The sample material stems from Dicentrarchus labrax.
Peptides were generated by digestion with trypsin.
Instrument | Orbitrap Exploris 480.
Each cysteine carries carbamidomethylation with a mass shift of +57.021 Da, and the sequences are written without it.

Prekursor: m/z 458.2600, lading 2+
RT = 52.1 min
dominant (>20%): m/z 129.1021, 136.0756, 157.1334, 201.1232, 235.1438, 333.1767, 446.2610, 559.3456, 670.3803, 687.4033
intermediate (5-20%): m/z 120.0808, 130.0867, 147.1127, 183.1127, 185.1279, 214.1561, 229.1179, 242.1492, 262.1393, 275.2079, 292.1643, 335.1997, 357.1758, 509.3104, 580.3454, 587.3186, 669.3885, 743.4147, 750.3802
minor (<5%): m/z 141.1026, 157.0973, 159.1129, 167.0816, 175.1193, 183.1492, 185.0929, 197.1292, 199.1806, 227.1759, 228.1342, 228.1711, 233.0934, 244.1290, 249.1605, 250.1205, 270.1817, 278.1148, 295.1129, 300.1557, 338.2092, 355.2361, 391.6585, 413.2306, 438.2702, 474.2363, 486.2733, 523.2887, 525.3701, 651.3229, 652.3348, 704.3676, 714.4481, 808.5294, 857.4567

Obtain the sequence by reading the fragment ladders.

At charge 2+, a precursor m/z of 458.2600 gives a neutral mass of 914.505 Da.

The y series is read from the C-terminus and starts from water plus a proton (19.018):
y1 147.1127: +128.0949 = K
y2 262.1393: +115.0266 = D
y3 333.1767: +71.0374 = A
y4 446.2610: +113.0843 = L/I
y5 559.3456: +113.0846 = L/I
y6 687.4033: +128.0577 = Q
From the last y ion up to MH+: 228.11 = maybe D + L/I, or E + V, or M + P; order not shown

b series, N-terminal residue first, counted from a proton (1.007):
b2 229.1179: +228.1106 = maybe D + L/I, or E + V, or M + P; order not shown
b3 357.1758: +128.0579 = Q

Combined: <gap 228.1106>QLLADK. These steps give only the mass of each gap. I and L are not distinguished.

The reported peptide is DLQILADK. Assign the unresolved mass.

DL accounts for the 228.1106 gap (calc. 228.111).
Whole peptide: calculated 914.507 Da, measured 914.505.

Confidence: 99%
Interpreted peaks:
129.1021	y1-H2O
130.0867	y1-NH3
147.1127	y1
157.1334	int LA-CO
185.1279	int LA
199.1806	int IL-CO
201.1232	a2
214.1561	int LQ-CO
227.1759	int IL
229.1179	b2
242.1492	int LQ
244.1290	y2-H2O
262.1393	y2
300.1557	int LAD
333.1767	y3
335.1997	y6-H2O²⁺
355.2361	int LQI
357.1758	b3
446.2610	y4
559.3456	y5
669.3885	y6-H2O
670.3803	y6-NH3
687.4033	y6